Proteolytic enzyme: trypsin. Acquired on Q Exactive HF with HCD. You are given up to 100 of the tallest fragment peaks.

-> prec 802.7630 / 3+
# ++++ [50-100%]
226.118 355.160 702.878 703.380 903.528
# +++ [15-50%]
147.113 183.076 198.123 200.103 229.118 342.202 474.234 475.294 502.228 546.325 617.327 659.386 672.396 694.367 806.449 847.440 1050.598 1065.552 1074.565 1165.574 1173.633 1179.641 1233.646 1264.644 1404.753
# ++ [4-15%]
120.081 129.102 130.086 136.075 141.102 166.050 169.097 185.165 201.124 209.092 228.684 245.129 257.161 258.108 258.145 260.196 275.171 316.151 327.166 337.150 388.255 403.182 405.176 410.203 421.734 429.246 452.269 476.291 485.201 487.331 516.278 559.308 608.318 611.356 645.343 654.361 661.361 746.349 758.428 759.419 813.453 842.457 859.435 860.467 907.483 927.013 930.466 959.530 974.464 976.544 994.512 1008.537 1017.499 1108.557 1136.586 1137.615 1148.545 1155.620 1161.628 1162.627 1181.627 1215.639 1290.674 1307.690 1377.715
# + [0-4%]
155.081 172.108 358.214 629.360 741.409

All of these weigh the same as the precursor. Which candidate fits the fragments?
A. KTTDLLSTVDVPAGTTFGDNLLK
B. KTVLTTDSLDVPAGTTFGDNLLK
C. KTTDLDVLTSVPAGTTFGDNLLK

A
Matches among the b and y ions: 18 for A, 15 for B and 14 for C.

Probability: 99%
Annotation: 226.118 (internal PAG), 1074.565 (b10+), 1233.646 (y12+), 617.327 (y12++), 806.449 (y7+), 342.202 (internal DLL), 1065.552 (y10+), 147.113 (y1+), 1173.633 (b11+), 672.396 (b6+), 129.102 (y1-H2O+), 1136.586 (y11+), 120.081 (imm. F), 907.483 (y8+), 759.419 (b7+), 559.308 (b5+), 859.435 (y17-NH3++), 608.318 (y12-H2O++), 130.086 (y1-NH3+), 860.467 (b8+), 1215.639 (y12-H2O+), 327.166 (internal PAGT), 487.331 (y4+), 842.457 (b8-H2O+), 959.530 (b9+), 1017.499 (b20++), 1008.537 (y9+), 421.734 (b8-H2O++), 1155.620 (b11-H2O+), 403.182 (internal STVD), 260.196 (y2+), 316.151 (internal TVD), 741.409 (b7-H2O+)